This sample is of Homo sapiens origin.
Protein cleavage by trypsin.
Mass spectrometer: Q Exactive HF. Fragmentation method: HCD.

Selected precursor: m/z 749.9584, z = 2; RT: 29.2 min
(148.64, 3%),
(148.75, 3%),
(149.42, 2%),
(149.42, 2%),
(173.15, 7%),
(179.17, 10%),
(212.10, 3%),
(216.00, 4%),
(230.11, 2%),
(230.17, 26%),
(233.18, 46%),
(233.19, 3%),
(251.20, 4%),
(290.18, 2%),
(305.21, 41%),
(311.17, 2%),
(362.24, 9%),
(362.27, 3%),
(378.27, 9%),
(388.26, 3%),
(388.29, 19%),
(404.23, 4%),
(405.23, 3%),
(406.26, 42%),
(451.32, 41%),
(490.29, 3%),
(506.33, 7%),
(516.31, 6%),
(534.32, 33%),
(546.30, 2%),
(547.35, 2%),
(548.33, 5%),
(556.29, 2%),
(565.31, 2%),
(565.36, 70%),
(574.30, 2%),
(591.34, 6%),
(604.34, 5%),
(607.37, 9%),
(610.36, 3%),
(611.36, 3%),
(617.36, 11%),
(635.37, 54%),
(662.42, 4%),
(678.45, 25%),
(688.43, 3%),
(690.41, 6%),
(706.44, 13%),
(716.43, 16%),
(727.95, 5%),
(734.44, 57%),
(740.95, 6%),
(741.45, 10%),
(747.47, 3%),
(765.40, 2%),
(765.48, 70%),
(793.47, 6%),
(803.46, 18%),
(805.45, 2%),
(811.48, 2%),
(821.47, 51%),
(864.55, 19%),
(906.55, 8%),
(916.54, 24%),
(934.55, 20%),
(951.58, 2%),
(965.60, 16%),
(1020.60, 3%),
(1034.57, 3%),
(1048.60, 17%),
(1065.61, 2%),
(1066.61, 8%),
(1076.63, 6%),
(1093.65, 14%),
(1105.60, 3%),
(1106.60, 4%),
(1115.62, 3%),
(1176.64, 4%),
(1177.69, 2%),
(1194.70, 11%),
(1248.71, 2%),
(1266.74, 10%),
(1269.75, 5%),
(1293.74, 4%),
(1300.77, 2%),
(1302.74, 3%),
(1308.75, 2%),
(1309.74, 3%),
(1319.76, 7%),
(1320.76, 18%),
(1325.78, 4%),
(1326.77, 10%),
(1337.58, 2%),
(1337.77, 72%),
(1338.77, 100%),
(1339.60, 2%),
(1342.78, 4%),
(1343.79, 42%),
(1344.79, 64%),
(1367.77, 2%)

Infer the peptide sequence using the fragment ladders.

Precursor neutral mass is 1497.902 Da (m/z 749.9584, charge state 2+).

y ladder (C-terminus first), start = water + proton (19.018):
y1 451.32: +432.30 = K(+304.21)
y2 565.36: +114.04 = N
y3 678.45: +113.09 = L/I
y4 765.48: +87.03 = S
y5 864.55: +99.07 = V
y6 965.60: +101.05 = T
y7 1093.65: +128.05 = Q
What remains between the final y ion and the whole peptide (MH+)? 405.26 = T with the terminal +304.21

Series: b; read from: N-terminus; start: a proton (1.007):
b1 406.26: +405.25 = T with the terminal +304.21
b2 534.32: +128.06 = Q
b3 635.37: +101.05 = T
b4 734.44: +99.07 = V
b5 821.47: +87.03 = S
b6 934.55: +113.08 = L/I
b7 1048.60: +114.05 = N
How far from the last b ion to MH+ minus water? 432.30 = K(+304.21)

Peptide: [TMTpro]-TQTVSINK[TMTpro] | calculated mass: 1497.901 Da. The mass differences alone cannot distinguish L from I.

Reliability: 99%
Annotated peaks: int. QT-H2O at 212.10; int. QT at 230.11; intact tag at 305.21; a1 at 378.27; b1 at 406.26; y1 at 451.32; a2 at 506.33; b2-H2O at 516.31; b2 at 534.32; y2-H2O at 547.35; y2-NH3 at 548.33; y2 at 565.36; a3 at 607.37; b3-H2O at 617.36; b3 at 635.37; y3 at 678.45; a4 at 706.44; b4-H2O at 716.43; b4 at 734.44; prec-H2O++ at 740.95; prec-NH3++ at 741.45; y4-H2O at 747.47; y4 at 765.48; a5 at 793.47; b5-H2O at 803.46; b5 at 821.47; y5 at 864.55; a6 at 906.55; b6-H2O at 916.54; b6 at 934.55; y6 at 965.60; a7 at 1020.60; b7 at 1048.60; y7-NH3 at 1076.63; y7 at 1093.65